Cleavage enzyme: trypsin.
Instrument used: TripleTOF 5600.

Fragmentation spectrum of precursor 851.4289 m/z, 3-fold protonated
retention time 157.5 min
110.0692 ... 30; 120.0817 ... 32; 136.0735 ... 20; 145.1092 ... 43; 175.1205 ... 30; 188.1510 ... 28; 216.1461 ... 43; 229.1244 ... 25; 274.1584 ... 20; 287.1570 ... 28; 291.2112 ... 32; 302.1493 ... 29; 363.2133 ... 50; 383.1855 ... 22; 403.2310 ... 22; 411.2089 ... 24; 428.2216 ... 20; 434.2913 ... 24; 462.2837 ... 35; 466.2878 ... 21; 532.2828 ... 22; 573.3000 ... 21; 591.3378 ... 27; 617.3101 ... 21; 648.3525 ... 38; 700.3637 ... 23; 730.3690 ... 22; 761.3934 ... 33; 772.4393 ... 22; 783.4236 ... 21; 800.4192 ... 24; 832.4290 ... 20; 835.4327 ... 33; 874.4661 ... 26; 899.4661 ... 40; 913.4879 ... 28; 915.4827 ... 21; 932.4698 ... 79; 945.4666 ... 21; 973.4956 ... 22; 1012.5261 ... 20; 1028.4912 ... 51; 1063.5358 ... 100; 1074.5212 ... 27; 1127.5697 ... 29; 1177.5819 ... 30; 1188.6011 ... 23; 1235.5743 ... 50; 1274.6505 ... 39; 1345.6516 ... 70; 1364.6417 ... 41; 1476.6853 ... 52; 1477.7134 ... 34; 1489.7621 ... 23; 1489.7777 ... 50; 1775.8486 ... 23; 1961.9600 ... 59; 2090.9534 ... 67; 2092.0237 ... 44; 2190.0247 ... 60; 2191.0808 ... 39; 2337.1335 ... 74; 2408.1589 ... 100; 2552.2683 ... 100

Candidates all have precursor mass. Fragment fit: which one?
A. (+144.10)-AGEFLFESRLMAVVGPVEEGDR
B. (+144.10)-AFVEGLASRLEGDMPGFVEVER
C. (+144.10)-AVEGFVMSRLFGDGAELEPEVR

Best fit: B
b and y ions that find a matching peak: 4 for A, 16 for B and 5 for C.

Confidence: 0.99
Fragment matches:
175.1205,y(1)
403.2310,y(3)
532.2828,y(4)
835.4327,y(7)
932.4698,y(8)
1063.5358,y(9)
1235.5743,y(11)
1364.6417,y(12)
1477.7134,y(13)
1961.9600,y(18)
2337.1335,y(21)
216.1461,b(1)
363.2133,b(2)
462.2837,b(3)
648.3525,b(5)
1489.7777,b(13)
761.3934,y(6)-NH3
188.1510,a(1)
434.2913,a(3)
302.1493,int PGF
120.0817,immonium F
145.1092,intact tag